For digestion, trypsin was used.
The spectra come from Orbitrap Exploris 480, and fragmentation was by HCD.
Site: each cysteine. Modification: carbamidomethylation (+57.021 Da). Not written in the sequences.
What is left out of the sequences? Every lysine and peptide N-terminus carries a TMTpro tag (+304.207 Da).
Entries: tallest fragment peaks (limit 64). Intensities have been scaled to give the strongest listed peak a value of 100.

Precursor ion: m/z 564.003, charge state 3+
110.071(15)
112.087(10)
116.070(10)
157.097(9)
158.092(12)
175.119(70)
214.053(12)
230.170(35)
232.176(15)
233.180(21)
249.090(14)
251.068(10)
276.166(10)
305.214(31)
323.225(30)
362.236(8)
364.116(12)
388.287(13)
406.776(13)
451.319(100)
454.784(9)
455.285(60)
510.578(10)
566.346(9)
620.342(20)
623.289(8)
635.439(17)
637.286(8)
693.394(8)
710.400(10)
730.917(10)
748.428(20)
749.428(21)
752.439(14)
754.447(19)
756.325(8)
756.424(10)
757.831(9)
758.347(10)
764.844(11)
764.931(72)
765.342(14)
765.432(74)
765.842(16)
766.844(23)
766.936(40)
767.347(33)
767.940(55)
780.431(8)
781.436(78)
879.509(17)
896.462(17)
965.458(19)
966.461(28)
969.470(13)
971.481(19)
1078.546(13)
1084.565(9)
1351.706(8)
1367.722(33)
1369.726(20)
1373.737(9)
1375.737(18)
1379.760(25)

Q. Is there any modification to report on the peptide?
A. Yes, it carries deamidation on N7.

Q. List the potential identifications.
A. GKDASGN[+0.9840]K - 0.99

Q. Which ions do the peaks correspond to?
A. 305.214 whole tag, 362.236 b1, 451.319 y1, 455.285 b3²⁺, 566.346 y2, 620.342 b7²⁺, 710.400 y4, 781.436 y5, 896.462 y6

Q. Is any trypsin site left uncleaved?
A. 1: after K2.

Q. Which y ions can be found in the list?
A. y1, y2, y4, y5 and y6.

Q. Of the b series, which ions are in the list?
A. b1, b3 and b7.

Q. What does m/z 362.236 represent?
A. Peak at m/z 362.236, assigned b1: the first residue (G), charge 1+.